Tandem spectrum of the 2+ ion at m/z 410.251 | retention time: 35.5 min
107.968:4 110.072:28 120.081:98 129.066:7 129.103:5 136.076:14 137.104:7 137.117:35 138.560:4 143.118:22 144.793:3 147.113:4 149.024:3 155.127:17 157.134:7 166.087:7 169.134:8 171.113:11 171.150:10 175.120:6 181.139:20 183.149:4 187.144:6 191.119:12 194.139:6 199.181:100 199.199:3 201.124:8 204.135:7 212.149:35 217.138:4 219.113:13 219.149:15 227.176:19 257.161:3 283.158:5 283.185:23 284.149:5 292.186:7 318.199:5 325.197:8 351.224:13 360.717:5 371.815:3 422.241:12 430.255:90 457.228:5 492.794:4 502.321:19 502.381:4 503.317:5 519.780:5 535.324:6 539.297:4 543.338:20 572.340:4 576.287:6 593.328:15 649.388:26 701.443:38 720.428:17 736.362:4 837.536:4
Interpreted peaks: 110.072 imm(H) | 120.081 imm(F) | 143.118 a2 | 171.113 b2 | 181.139 y1 | 318.199 y2 | 325.197 y5(2+) | 360.717 y6(2+) | 502.321 y4 | 649.388 y5 | 720.428 y6
Best candidate: VAFALHR[+6.0201]
Posterior probability: 98%
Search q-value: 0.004; Organism: Homo sapiens; Order not fixed by the main ion series: A4-L5

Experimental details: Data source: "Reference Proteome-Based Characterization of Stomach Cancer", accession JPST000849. Sample organism: Homo sapiens. The protease used was trypsin. MS instrument: Q Exactive | fragmentation: HCD.